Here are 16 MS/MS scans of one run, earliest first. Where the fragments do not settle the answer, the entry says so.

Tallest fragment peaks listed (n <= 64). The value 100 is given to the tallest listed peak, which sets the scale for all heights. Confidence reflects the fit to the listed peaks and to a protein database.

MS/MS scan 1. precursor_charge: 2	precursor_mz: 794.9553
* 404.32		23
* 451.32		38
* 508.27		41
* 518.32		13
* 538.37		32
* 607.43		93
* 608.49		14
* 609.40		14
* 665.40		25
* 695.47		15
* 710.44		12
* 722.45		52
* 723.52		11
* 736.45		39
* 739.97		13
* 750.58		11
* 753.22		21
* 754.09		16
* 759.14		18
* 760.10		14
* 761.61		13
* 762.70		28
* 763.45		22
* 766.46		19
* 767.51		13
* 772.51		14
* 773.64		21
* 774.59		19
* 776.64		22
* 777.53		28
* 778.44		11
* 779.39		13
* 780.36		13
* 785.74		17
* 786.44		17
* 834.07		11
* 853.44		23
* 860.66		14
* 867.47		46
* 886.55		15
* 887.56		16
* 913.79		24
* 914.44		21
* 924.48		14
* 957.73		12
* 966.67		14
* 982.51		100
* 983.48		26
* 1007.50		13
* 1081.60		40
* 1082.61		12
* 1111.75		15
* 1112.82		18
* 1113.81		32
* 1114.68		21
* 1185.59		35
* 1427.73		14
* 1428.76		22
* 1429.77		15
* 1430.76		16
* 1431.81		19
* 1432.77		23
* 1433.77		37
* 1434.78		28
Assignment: [TMTpro]-VNFAMN[Deamidated]VGK[TMTpro] (99%)
Theoretical neutral mass: 1587.8940 Da
Share of listed intensity explained: 44%
Precursor neutral mass: 1587.896 Da
Explained peaks: 982.51 is b6, 607.43 is y3, 722.45 is y4, 867.47 is b5, 508.27 is y2, 1081.60 is b7, 736.45 is b4, 451.32 is y1, 1185.59 is y8, 983.48 is b6 iso1, 665.40 is b3, 404.32 is b1, 853.44 is y5, 924.48 is y6, 608.49 is y3 iso1, 518.32 is b2, 1082.61 is b7 iso1, 723.52 is y4 iso1

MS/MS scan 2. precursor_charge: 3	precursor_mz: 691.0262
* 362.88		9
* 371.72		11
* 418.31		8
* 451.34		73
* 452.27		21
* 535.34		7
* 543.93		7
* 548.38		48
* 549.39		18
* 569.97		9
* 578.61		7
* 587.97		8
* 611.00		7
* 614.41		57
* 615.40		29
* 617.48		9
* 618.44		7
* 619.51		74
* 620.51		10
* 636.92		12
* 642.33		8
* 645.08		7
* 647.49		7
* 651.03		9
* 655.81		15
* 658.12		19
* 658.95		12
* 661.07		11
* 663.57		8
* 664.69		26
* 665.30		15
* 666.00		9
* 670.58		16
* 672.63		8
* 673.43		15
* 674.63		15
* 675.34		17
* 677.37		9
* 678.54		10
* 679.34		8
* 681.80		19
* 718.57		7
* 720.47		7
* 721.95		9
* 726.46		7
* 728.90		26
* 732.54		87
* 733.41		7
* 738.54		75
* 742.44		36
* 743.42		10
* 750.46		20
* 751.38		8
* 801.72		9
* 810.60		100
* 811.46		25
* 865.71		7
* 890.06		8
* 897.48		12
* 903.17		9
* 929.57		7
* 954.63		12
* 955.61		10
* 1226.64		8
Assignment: [TMTpro]-MLSNFGDC[Carbamidomethyl]VQYK[TMTpro] via the M+1 peak (99%)
Theoretical neutral mass: 2069.0571 Da
Share of listed intensity explained: 36%
Precursor neutral mass: 2070.057 Da (M+1 peak)
Explained peaks: 810.60 is b11++, 451.34 is y1, 614.41 is y2, 742.44 is y3, 728.90 is b10++, 452.27 is y1 iso1, 750.46 is b4, 665.30 is b9++, 655.81 is b9-H2O++, 954.63 is b6, 897.48 is b5, 661.07 is y8++, 371.72 is y3++, 743.42 is y3 iso1, 751.38 is b4 iso1, 535.34 is b7++

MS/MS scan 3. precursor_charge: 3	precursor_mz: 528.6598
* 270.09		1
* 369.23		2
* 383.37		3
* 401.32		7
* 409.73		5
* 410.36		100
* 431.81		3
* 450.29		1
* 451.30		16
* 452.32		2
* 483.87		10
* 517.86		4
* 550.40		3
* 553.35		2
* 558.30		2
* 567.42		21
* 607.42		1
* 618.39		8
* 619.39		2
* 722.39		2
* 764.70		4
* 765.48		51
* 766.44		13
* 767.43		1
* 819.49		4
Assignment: [TMTpro]-SILFPN[Deamidated]GVK[TMTpro] (98%)
Theoretical neutral mass: 1582.9580 Da
Share of listed intensity explained: 93%
Precursor neutral mass: 1582.958 Da
Explained peaks: 410.36 is y5++, 765.48 is b4, 567.42 is b8++, 451.30 is y1, 766.44 is b4 iso1, 483.87 is y6++, 618.39 is b3, 401.32 is y5-H2O++, 517.86 is b7++, 819.49 is y5, 550.40 is y2, 431.81 is b5++, 383.37 is b4++, 452.32 is y1 iso1, 722.39 is y4, 619.39 is b3 iso1, 607.42 is y3

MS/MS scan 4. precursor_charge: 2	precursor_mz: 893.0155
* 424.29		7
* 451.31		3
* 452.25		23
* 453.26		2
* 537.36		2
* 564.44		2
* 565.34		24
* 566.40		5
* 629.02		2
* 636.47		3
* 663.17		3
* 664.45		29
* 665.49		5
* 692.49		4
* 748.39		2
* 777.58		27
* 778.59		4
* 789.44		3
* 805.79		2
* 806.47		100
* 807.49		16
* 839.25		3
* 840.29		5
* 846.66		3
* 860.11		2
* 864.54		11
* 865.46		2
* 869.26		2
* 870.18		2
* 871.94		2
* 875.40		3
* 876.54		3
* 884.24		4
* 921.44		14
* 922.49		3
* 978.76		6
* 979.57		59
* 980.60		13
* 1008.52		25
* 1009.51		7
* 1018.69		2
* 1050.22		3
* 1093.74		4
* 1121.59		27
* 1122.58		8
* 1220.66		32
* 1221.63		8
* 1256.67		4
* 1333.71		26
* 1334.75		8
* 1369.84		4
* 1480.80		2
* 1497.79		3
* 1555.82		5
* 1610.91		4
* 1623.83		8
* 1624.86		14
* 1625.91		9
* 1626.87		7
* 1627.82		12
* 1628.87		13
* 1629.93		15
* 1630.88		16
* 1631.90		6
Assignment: [TMTpro]-FIVLSN[Deamidated]NYLQIR (95%); else [TMTpro]-FIVLSNN[Deamidated]YLQIR (5%)
The fragments leave the site open.
Theoretical neutral mass: 1784.0157 Da
Share of listed intensity explained: 77%
Precursor neutral mass: 1784.016 Da
Explained peaks under the best match: 806.47 is y6, 979.57 is b6, 1220.66 is y10, 664.45 is b3, 1121.59 is y9, 777.58 is b4, 1333.71 is y11, 1008.52 is y8, 565.34 is b2, 452.25 is b1, 807.49 is y6 iso1, 921.44 is y7, 980.60 is b6 iso1, 864.54 is b5, 1334.75 is y11 iso1, 1221.63 is y10 iso1, 1122.58 is y9 iso1, 424.29 is a1, 1009.51 is y8 iso1, 665.49 is b3 iso1, 566.40 is b2 iso1, 692.49 is y5, 1610.91 is b11, 1369.84 is b9, 1093.74 is b7, 778.59 is b4 iso1, 1256.67 is b8, 1497.79 is b10, 846.66 is b5-H2O, 922.49 is y7 iso1, 636.47 is a3, 789.44 is y6-NH3, 537.36 is a2, 865.46 is b5 iso1, 453.26 is b1 iso1, 1480.80 is b10-NH3

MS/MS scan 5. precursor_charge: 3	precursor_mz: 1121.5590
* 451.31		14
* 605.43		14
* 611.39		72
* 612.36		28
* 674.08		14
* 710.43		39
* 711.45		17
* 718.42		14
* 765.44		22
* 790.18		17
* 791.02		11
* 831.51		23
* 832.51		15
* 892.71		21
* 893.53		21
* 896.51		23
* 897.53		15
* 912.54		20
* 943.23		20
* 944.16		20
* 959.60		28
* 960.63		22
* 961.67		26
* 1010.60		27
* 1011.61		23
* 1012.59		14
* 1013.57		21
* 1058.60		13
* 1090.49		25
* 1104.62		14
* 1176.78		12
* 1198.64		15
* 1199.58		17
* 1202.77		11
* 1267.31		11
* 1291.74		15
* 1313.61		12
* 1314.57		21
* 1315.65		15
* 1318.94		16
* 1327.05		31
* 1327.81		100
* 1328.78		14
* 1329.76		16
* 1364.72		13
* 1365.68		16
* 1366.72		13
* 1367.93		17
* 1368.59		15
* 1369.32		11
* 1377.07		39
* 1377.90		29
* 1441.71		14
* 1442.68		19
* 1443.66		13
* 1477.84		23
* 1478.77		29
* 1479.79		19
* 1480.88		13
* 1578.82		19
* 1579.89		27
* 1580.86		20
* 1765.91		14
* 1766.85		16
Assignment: [TMTpro]-VWQIQSC[Carbamidomethyl]SALTGEGVQDGMNWVC[Carbamidomethyl]K[TMTpro] via the M+1 peak (45%); else [TMTpro]-VWQIQSC[Carbamidomethyl]SALTGEGVQDGMN[Deamidated]WVC[Carbamidomethyl]K[TMTpro] (15%); else [TMTpro]-VWQIQSC[Carbamidomethyl]SALTGEGVQ[Deamidated]DGMNWVC[Carbamidomethyl]K[TMTpro] (10%)
Precursor neutral mass: 3361.655 Da (M+1 peak)
Explained peaks under the best match: 611.39 is y2, 710.43 is y3, 1327.05 is b21++, 612.36 is y2 iso1, 959.60 is b5, 1010.60 is y5, 831.51 is b4, 896.51 is y4, 1477.84 is b10, 892.71 is y13++, 943.23 is y14++, 1578.82 is b11, 711.45 is y3 iso1, 1766.85 is y13-H2O iso1, 832.51 is b4 iso1, 1198.64 is y7, 897.53 is y4 iso1, 451.31 is y1, 718.42 is b3, 1765.91 is y13-H2O, 1441.71 is y9, 1364.72 is b9, 1176.78 is b19++, 1313.61 is y8

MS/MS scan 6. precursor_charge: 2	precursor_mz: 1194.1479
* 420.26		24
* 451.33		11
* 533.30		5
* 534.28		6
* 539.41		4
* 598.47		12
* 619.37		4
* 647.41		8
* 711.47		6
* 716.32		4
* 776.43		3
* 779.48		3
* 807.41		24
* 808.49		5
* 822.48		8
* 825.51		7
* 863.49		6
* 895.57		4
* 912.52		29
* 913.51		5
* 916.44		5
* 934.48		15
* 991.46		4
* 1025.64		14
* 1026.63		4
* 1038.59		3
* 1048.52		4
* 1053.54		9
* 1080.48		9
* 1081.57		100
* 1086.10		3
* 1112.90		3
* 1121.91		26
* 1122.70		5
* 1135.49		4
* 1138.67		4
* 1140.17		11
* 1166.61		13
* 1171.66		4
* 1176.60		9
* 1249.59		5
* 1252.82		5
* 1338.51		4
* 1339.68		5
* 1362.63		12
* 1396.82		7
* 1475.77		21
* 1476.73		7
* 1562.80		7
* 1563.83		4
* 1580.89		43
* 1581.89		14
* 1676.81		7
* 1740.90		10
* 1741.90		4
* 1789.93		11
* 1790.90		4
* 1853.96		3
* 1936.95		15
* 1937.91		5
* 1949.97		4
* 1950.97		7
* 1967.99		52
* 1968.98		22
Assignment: [TMTpro]-N[Deamidated]NLC[Carbamidomethyl]PSGSNIISNLFK[TMTpro] (85%); else [TMTpro]-NN[Deamidated]LC[Carbamidomethyl]PSGSNIISNLFK[TMTpro] (10%)
The fragments leave the site open.
Theoretical neutral mass: 2386.2812 Da
Share of listed intensity explained: 63%
Precursor neutral mass: 2386.281 Da
Explained peaks under the best match: 1967.99 is y15, 1580.89 is y12, 912.52 is y5, 420.26 is b1, 807.41 is b4, 1968.98 is y15 iso1, 1475.77 is b11, 1936.95 is b15, 1025.64 is y6, 1581.89 is y12 iso1, 1362.63 is b10, 598.47 is y2, 451.33 is y1, 1789.93 is b14, 1740.90 is y13, 647.41 is b3, 825.51 is y4, 1562.80 is b12, 1676.81 is b13, 1396.82 is y10, 1950.97 is y15-NH3, 1476.73 is b11 iso1, 711.47 is y3, 534.28 is b2, 1937.91 is b15 iso1, 1249.59 is b9, 1252.82 is y8, 913.51 is y5 iso1, 1339.68 is y9, 1790.90 is b14 iso1, 1741.90 is y13 iso1, 895.57 is y5-NH3, 1135.49 is b8, 1138.67 is y7, 1949.97 is y15-H2O, 1048.52 is b7, 991.46 is b6, 1026.63 is y6 iso1, 619.37 is a3, 1853.96 is y14, 779.48 is a4

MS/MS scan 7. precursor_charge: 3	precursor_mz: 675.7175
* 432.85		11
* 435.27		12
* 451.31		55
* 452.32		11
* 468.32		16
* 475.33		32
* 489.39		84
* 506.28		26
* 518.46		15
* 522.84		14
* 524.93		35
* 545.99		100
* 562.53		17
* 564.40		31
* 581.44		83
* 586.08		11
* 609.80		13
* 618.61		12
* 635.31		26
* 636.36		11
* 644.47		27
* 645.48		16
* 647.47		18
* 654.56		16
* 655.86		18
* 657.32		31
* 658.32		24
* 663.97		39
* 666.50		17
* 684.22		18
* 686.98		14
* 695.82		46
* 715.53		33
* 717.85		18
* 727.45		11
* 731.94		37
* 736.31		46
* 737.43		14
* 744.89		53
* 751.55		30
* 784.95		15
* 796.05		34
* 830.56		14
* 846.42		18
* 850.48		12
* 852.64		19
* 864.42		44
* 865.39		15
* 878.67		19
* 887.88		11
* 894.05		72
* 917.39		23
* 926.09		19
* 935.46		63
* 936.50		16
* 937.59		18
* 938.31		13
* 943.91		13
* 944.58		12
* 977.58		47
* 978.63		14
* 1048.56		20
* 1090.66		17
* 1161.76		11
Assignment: [TMTpro]-ILLAN[Deamidated]FLAQTEALM[Oxidation]R (98%)
Theoretical neutral mass: 2024.1301 Da
Share of listed intensity explained: 51%
Precursor neutral mass: 2024.131 Da
Explained peaks: 545.99 is b7++, 581.44 is b8++, 935.46 is y8, 977.58 is b6, 736.31 is y6, 695.82 is b10++, 864.42 is y7, 524.93 is y9++, 796.05 is b12++, 715.53 is b4, 751.55 is b11-H2O++, 644.47 is b3, 635.31 is y5, 506.28 is y4, 1048.56 is y9, 926.09 is b14++, 852.64 is b13++, 655.86 is y11++, 1090.66 is b7, 936.50 is y8 iso1, 468.32 is y8++, 865.39 is y7 iso1, 978.63 is b6 iso1, 830.56 is b5, 737.43 is y6 iso1, 435.27 is y3, 636.36 is y5 iso1, 1161.76 is b8, 432.85 is y7++

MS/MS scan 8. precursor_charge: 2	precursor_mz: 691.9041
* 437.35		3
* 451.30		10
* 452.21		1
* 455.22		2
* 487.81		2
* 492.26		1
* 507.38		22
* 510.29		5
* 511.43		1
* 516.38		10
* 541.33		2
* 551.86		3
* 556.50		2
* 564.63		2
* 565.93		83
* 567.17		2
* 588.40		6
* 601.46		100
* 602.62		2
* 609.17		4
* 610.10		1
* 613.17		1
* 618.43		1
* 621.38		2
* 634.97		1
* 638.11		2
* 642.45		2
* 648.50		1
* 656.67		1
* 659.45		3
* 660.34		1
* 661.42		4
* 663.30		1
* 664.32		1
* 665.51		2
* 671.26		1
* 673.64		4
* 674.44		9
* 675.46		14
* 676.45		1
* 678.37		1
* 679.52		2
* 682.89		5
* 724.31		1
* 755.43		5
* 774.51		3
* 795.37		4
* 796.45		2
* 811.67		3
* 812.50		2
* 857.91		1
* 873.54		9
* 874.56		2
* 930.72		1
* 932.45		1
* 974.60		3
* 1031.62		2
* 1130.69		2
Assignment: [TMTpro]-AWVLVTGVAY (90%)
Theoretical neutral mass: 1381.7930 Da
Share of listed intensity explained: 9%
Precursor neutral mass: 1381.794 Da
Explained peaks: 873.54 is b5, 682.89 is p-H2O++, 510.29 is y5, 661.42 is b3, 774.51 is b4, 974.60 is b6, 874.56 is b5 iso1, 511.43 is y5 iso1

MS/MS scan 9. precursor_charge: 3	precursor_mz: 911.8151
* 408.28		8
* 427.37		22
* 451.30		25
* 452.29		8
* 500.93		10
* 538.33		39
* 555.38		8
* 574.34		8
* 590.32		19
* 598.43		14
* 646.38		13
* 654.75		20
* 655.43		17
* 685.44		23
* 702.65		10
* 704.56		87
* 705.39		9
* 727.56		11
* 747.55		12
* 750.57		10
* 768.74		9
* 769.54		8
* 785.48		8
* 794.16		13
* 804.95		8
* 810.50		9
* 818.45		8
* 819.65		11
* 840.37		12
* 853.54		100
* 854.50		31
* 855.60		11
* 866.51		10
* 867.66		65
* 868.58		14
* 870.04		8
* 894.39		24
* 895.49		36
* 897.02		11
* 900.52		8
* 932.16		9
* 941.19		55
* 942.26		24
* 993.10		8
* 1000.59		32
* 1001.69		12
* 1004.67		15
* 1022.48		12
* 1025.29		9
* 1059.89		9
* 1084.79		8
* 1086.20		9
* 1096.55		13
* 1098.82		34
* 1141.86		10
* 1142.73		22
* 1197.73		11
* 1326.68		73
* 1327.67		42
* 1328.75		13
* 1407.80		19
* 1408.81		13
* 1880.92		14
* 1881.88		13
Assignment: [TMTpro]-FISDTDLTEPYFFPAFSK[TMTpro] (99%)
Theoretical neutral mass: 2732.4235 Da
Share of listed intensity explained: 67%
Precursor neutral mass: 2732.423 Da
Explained peaks: 853.54 is y5, 704.56 is y9++, 1326.68 is b9, 867.66 is b12++, 941.19 is b13++, 1327.67 is b9 iso1, 538.33 is y2, 1098.82 is b16++, 1000.59 is y6, 854.50 is y5 iso1, 451.30 is y1, 685.44 is y3, 427.37 is y5++, 654.75 is b9-H2O++, 1407.80 is y9, 1880.92 is b13, 1096.55 is b7, 1881.88 is b13 iso1, 794.16 is b11++, 1408.81 is y9 iso1, 1001.69 is y6 iso1, 1197.73 is b8, 819.65 is y11++, 500.93 is y6++, 1141.86 is y17++, 768.74 is y10++, 1025.29 is b15++, 932.16 is b13-H2O++, 810.50 is y11-H2O++, 574.34 is y7++, 452.29 is b1

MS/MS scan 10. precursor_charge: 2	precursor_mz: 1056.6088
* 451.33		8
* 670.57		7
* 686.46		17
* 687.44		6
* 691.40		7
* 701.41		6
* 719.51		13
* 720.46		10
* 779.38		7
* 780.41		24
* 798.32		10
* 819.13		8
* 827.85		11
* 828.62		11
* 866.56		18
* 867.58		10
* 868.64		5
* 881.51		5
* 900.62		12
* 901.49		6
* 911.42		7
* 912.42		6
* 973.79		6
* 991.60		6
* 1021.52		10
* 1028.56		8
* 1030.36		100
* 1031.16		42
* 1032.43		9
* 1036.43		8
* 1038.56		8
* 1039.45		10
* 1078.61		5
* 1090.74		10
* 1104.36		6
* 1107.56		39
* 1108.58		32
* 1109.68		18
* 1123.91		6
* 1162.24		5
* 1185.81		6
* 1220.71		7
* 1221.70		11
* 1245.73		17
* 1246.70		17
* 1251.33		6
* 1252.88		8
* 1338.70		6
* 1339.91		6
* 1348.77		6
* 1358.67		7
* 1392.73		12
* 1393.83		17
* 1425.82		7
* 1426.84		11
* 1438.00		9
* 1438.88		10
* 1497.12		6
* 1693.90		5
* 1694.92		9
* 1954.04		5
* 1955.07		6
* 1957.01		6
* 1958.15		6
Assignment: [TMTpro]-LTSIFPIAYDGEVLLR via the M+1 peak (75%)
Precursor neutral mass: 2111.203 Da (M+1 peak)
Explained peaks: 866.56 is b5, 686.46 is y6, 1245.73 is y11, 719.51 is b4, 1392.73 is y12, 867.58 is b5 iso1, 1425.82 is b10, 691.40 is a4, 687.44 is y6 iso1, 701.41 is b4-H2O

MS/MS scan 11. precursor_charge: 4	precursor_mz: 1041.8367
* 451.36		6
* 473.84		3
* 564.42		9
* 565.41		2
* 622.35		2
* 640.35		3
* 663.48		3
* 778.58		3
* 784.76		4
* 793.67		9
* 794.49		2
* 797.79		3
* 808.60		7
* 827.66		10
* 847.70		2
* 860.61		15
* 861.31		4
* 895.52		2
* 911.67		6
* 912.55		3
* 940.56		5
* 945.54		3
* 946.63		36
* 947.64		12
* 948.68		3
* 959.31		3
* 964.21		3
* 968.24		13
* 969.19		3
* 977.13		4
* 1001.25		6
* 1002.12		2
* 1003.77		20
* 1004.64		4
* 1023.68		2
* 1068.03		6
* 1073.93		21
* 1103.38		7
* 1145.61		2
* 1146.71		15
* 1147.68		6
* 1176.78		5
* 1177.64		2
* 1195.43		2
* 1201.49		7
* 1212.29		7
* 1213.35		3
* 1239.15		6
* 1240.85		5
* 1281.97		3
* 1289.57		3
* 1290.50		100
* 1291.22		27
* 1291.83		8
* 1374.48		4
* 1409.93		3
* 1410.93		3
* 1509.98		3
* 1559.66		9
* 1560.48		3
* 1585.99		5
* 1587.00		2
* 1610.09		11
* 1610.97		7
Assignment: [TMTpro]-LLLADEN[Deamidated]GHVGGLNLLAAGAM[Oxidation]AGVPAASLVTPADVIK[TMTpro] (80%); else [TMTpro]-LLLADENGHVGGLN[Deamidated]LLAAGAM[Oxidation]AGVPAASLVTPADVIK[TMTpro] (15%)
The fragments leave the site open.
Precursor neutral mass: 4163.318 Da
Explained peaks under the best match: 1290.50 is b24++, 946.63 is y6, 1003.77 is b17++, 1146.71 is y8, 968.24 is b16++, 947.64 is y6 iso1, 1610.09 is b31++, 1559.66 is b30++, 564.42 is y2, 793.67 is y13++, 1103.38 is b20++, 451.36 is y1, 1147.68 is y8 iso1, 911.67 is b15++, 1176.78 is b21++, 1585.99 is y13, 1374.48 is b26++, 1409.93 is b27++, 778.58 is y4, 1509.98 is b29++, 663.48 is y3, 473.84 is y6++, 565.41 is y2 iso1, 1587.00 is y13 iso1

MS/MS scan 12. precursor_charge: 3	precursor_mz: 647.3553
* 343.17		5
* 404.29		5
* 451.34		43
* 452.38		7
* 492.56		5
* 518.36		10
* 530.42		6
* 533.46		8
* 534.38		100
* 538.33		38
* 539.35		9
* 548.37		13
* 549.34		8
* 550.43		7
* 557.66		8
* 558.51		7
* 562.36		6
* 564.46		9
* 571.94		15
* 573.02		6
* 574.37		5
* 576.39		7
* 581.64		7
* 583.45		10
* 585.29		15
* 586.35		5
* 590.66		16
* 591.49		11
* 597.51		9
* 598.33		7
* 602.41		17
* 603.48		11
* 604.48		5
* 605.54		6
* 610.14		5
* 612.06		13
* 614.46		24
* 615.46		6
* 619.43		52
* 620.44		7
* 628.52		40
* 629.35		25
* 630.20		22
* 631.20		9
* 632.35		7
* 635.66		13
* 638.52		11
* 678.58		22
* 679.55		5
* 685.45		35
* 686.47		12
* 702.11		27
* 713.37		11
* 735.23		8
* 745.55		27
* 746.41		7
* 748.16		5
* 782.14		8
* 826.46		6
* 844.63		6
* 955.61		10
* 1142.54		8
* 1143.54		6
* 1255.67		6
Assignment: EDQVIQLMNAIFSK[TMTpro] (99%)
Theoretical neutral mass: 1939.0409 Da
Share of listed intensity explained: 48%
Precursor neutral mass: 1939.044 Da
Explained peaks: 619.43 is b11-H2O++, 451.34 is y1, 628.52 is b11++, 538.33 is y2, 685.45 is y3, 745.55 is b13++, 702.11 is b12++, 614.46 is y8++, 678.58 is y9++, 571.94 is b10++, 585.29 is b5, 686.47 is y3 iso1, 713.37 is b6, 539.35 is y2 iso1, 1142.54 is b10, 557.66 is y7++, 735.23 is y10++, 452.38 is y1 iso1, 826.46 is b7, 1255.67 is b11, 1143.54 is b10 iso1, 586.35 is b5 iso1

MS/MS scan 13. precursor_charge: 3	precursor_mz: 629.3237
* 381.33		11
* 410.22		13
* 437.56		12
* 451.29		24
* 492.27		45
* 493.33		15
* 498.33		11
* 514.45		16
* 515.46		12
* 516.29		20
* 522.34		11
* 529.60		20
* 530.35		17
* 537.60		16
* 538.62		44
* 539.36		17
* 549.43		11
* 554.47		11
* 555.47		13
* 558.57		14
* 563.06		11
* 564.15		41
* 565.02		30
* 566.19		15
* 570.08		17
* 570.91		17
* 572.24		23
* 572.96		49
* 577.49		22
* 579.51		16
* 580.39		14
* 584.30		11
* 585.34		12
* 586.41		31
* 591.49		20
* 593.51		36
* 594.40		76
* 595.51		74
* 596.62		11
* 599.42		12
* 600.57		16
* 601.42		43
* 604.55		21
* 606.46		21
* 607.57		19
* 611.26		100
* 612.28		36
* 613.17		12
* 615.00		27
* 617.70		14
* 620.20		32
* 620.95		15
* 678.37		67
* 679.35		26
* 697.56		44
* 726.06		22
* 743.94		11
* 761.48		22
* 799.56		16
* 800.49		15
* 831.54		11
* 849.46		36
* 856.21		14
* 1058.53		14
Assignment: [TMTpro]-LEDVLDSMWGM[Oxidation]LR via the M+1 peak (60%)
Precursor neutral mass: 1884.949 Da (M+1 peak)
Explained peaks: 678.37 is y5, 492.27 is y4, 697.56 is b9++, 538.62 is b7++, 679.35 is y5 iso1, 761.48 is b4, 604.55 is b8++, 799.56 is b11++, 493.33 is y4 iso1, 856.21 is b12++, 563.06 is y9++

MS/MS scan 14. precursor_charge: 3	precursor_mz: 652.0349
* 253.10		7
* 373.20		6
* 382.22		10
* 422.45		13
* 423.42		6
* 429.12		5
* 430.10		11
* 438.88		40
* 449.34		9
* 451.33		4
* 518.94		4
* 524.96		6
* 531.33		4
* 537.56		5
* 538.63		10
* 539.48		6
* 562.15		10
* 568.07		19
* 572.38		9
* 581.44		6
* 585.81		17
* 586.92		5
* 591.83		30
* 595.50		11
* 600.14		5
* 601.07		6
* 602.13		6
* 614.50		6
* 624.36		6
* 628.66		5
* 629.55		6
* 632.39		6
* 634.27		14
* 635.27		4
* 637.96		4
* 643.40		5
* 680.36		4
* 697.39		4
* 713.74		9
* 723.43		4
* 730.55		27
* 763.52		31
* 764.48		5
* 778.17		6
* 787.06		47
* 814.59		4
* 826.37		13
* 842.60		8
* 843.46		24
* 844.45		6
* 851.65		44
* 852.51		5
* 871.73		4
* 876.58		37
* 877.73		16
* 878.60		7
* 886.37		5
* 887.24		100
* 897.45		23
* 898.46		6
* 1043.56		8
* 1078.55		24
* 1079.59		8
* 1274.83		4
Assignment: [TMTpro]-IITMLPTSINAIEAY (90%)
Theoretical neutral mass: 1953.0817 Da
Share of listed intensity explained: 55%
Precursor neutral mass: 1953.083 Da
Explained peaks: 887.24 is b14++, 787.06 is b12++, 851.65 is b13++, 438.88 is b5++, 876.58 is b5, 763.52 is b4, 730.55 is b11++, 1078.55 is y10, 877.73 is b5 iso1, 382.22 is y3, 572.38 is b8-H2O++, 1079.59 is y10 iso1, 842.60 is b13-H2O++, 253.10 is y2, 614.50 is b3-H2O, 581.44 is b8++, 632.39 is b3, 764.48 is b4 iso1, 637.96 is b9++, 531.33 is b2, 680.36 is y6, 1274.83 is b9

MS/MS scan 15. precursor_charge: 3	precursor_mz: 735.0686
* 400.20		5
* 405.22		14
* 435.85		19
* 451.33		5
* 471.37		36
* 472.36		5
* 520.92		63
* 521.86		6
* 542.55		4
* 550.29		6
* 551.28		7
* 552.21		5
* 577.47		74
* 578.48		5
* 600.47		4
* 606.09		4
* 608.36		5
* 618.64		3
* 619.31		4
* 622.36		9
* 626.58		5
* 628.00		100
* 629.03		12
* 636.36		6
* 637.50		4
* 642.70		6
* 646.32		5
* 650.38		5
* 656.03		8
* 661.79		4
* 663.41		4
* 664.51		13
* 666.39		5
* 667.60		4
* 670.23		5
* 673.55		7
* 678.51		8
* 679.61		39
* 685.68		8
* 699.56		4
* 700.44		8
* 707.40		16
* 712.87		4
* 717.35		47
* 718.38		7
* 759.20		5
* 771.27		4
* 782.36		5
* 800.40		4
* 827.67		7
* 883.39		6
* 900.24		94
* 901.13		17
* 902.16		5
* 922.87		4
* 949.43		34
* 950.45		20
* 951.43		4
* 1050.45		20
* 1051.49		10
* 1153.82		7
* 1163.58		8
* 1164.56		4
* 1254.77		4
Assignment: [TMTpro]-QPIGVAAVITPWNFPSAM (90%)
Theoretical neutral mass: 2202.1832 Da
Share of listed intensity explained: 59%
Precursor neutral mass: 2202.184 Da
Explained peaks: 628.00 is b10++, 900.24 is b14++, 577.47 is b9++, 520.92 is b8++, 471.37 is b7++, 949.43 is y8, 950.45 is y8 iso1, 1050.45 is y9, 435.85 is b6++, 405.22 is y4, 1051.49 is y9 iso1, 1163.58 is y10, 700.44 is b4, 1153.82 is b9, 666.39 is y6, 1164.56 is y10 iso1, 1254.77 is b10

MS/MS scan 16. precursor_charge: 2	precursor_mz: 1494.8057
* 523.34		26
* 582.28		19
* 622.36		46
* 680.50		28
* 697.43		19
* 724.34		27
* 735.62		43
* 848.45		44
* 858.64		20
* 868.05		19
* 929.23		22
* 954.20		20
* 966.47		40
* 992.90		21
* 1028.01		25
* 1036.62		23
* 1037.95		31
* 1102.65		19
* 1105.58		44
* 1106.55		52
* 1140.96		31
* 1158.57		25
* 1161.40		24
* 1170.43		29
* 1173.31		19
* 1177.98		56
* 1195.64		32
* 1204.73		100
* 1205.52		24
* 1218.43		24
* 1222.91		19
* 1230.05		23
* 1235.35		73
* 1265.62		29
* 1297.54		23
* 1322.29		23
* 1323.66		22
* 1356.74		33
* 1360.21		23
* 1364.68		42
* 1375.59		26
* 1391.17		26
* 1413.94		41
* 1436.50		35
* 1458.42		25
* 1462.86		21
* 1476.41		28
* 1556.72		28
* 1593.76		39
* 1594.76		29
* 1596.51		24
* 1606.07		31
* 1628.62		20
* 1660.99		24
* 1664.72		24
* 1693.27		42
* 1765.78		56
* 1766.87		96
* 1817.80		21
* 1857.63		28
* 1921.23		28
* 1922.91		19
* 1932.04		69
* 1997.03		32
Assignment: [TMTpro]-SMVILTSSVTAGTAEEFTYIMK[TMTpro] via the M+1 peak (99%)
Theoretical neutral mass: 2986.5892 Da
Share of listed intensity explained: 28%
Precursor neutral mass: 2987.597 Da (M+1 peak)
Explained peaks: 1204.73 is b9-H2O, 1765.78 is y13, 1106.55 is y6, 622.36 is b3, 848.45 is b5, 1105.58 is b8-H2O, 1364.68 is y8, 1593.76 is y11, 1594.76 is y11 iso1, 523.34 is b2, 1664.72 is y12, 1036.62 is b7, 1323.66 is b10, 858.64 is y4, 582.28 is y2

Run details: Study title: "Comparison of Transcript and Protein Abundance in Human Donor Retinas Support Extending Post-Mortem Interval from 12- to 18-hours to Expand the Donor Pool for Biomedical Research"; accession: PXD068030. The sample comes from Homo sapiens. Experimental condition: material: retina (macular punch inferior to fovea); mixed in multiplex: post-mortem interval 12 h and 18 h, 7 donors; fraction: high pH fraction 32% acetonitrile. Proteins were proteolysed with trypsin. Recorded with CID fragmentation (instrument: Orbitrap Eclipse). The fragment scans are low resolution (about ±0.5 m/z).